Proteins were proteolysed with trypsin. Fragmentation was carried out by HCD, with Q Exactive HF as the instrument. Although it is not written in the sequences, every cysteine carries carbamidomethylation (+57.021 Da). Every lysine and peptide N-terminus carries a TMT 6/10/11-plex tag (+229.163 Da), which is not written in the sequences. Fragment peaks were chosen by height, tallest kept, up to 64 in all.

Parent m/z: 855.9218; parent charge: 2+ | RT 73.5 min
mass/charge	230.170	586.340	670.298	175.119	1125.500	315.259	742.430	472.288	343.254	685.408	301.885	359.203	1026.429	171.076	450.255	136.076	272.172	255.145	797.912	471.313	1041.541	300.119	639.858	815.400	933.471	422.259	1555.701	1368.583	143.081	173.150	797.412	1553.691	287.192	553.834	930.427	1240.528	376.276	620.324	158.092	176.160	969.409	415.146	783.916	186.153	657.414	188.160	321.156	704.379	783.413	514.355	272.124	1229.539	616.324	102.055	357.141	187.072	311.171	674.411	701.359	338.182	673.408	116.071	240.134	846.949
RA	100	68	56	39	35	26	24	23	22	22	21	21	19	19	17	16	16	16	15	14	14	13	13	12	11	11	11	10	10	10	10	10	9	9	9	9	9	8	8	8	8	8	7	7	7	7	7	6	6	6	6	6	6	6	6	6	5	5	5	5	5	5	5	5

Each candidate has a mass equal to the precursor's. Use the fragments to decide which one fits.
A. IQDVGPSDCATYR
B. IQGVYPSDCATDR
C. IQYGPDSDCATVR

Option A. Tally of matched b and y ions: 14 for A, 5 for B and 5 for C.

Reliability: 0.99
Peak labels: 136.076 immonium Y, 158.092 y1-NH3, 175.119 y1, 230.170 intact tag, 272.124 int(DVG), 300.119 int(PSD), 315.259 a1, 321.156 y2-NH3, 338.182 y2, 343.254 b1, 357.141 int(GPSD), 471.313 b2, 586.340 b3, 657.414 a4, 670.298 y5, 685.408 b4, 742.430 b5, 969.409 y8, 1026.429 y9, 1041.541 b8, 1125.500 y10, 1240.528 y11, 1368.583 y12